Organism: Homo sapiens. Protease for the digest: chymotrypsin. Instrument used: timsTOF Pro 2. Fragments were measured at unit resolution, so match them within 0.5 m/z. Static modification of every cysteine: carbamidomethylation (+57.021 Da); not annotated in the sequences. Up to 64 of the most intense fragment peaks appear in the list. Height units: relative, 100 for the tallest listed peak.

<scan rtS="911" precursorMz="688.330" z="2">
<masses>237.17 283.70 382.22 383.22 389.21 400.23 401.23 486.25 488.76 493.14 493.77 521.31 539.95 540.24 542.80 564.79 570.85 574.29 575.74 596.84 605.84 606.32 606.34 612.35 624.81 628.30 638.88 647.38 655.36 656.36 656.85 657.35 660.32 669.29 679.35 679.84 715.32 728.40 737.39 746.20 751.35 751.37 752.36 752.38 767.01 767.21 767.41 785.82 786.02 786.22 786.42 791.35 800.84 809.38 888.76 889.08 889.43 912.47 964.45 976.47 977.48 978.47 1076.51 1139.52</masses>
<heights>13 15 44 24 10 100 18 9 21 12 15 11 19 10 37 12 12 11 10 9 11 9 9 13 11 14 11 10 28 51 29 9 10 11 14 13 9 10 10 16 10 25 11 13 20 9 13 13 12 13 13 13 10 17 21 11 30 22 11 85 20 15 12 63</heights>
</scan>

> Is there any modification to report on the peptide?
Affirmative: oxidation on M8.

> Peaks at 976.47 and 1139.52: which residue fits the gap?
Between the peaks lies a gap of 163.05, matching tyrosine (Y), for which the residue mass is 163.06.

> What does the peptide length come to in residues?
It contains 11 residues.

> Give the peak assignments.
400.23 b3, 976.47 y8, 1139.52 y9, 382.22 b3-H2O, 751.37 y6, 488.76 y8^2, 977.48 y8+i, 401.23 b3+i, 679.35 p-H2O^2, 237.17 b2, 752.36 y6+i

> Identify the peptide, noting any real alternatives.
HVYPQPGM[Oxidation]QRF (98%)

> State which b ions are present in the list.
b2 and b3.

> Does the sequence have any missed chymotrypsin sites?
Count: 0.